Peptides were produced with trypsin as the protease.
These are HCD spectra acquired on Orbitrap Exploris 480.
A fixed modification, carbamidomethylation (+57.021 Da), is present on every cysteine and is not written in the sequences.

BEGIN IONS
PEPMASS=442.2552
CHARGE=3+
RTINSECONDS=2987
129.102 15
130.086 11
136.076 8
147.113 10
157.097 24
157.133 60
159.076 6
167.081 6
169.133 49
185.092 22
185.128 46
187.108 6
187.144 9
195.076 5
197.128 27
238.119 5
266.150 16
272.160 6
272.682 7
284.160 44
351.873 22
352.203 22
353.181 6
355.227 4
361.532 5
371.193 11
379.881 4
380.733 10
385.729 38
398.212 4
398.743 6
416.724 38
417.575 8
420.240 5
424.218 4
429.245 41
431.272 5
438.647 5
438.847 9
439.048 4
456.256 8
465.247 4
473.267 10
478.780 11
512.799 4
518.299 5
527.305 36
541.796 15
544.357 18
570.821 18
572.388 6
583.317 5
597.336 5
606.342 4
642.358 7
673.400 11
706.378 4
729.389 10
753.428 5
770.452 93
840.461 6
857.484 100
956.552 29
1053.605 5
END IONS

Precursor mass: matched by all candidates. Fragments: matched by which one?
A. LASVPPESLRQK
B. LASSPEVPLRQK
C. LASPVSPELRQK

Pick C, LASPVSPELRQK. For the b and y ions, the match counts are 12 for A, 10 for B and 17 for C.

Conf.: 0.90
Identified fragments: y1-H2O (129.102) | y1-NH3 (130.086) | y1 (147.113) | SP-CO internal (157.097) | a2 (157.133) | AS internal (159.076) | SP-H2O internal (167.081) | PV-CO internal (169.133) | SP internal (185.092) | b2 (185.128) | VS internal (187.108) | PV internal (197.128) | SPV-H2O internal (266.150) | b3 (272.160) | y4^2+ (272.682) | SPV internal (284.160) | y9^3+ (351.873) | SPVS internal (371.193) | y6^2+ (385.729) | y7-H2O^2+ (420.240) | y7^2+ (429.245) | y3 (431.272) | y8^2+ (478.780) | y9-H2O^2+ (518.299) | y9^2+ (527.305) | y4 (544.357) | y10^2+ (570.821) | y11-H2O^2+ (597.336) | y11^2+ (606.342) | y5 (673.400) | y6-NH3 (753.428) | y6 (770.452) | y7-NH3 (840.461) | y7 (857.484) | y8 (956.552) | y9 (1053.605)